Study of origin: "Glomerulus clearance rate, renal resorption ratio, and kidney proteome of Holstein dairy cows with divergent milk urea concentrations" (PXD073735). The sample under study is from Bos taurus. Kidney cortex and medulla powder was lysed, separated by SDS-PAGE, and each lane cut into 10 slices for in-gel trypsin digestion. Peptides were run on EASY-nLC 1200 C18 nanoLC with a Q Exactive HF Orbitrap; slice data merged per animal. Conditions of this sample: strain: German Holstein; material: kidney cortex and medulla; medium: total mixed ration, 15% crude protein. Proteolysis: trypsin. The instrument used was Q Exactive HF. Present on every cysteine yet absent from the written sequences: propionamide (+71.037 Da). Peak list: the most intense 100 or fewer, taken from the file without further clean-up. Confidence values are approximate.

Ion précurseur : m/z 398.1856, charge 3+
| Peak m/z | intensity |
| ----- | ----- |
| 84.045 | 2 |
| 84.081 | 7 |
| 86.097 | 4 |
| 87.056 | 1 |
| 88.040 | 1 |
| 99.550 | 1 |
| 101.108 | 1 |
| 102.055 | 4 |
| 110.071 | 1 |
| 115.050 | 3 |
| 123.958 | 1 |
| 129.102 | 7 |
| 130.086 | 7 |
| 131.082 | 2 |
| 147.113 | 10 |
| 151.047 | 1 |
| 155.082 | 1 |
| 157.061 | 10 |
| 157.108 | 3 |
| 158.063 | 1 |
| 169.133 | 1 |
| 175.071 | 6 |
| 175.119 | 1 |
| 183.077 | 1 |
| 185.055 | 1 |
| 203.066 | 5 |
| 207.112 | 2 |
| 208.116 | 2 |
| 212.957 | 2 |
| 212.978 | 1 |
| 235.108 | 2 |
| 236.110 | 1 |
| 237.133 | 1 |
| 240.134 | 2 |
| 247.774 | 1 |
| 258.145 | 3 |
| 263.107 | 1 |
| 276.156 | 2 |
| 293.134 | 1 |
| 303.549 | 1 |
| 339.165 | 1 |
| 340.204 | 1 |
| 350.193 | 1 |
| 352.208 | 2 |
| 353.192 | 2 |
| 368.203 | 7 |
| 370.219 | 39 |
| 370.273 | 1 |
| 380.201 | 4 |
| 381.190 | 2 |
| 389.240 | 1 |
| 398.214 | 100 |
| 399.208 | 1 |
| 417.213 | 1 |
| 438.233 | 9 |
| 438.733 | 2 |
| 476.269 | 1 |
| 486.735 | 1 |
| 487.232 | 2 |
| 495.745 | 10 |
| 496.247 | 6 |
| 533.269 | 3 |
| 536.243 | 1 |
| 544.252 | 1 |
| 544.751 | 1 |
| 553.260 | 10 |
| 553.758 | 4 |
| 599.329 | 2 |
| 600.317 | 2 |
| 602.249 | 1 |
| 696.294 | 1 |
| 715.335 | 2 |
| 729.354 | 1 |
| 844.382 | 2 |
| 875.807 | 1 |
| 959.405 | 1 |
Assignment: SDDNRESLEK (99%)
Modified residues: none
Theoretical neutral mass: 1191.5368 Da
Precursor error: -1.5 ppm
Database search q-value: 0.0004
Taxon: Bos taurus
Observed mass: 1191.535 Da
Residues the ladder does not order: N4-E6
Explained peaks:
84.05: imm(E-H2O)
84.08: imm(K-NH3)
86.10: imm(L/I)
87.06: imm(N)
88.04: imm(D)
101.11: imm(K)
102.06: imm(E)
129.10: y1-H2O
130.09: y1-NH3
147.11: y1
175.07: a2
185.06: b2-H2O
203.07: b2
258.15: y2-H2O
276.16: y2
389.24: y3
438.23: y7^2
438.73: y7^2+i
476.27: y4
486.74: y8-H2O^2
487.23: y8-NH3^2
495.75: y8^2
496.25: y8^2+i
544.25: y9-H2O^2
544.75: y9-NH3^2
553.26: y9^2
553.76: y9^2+i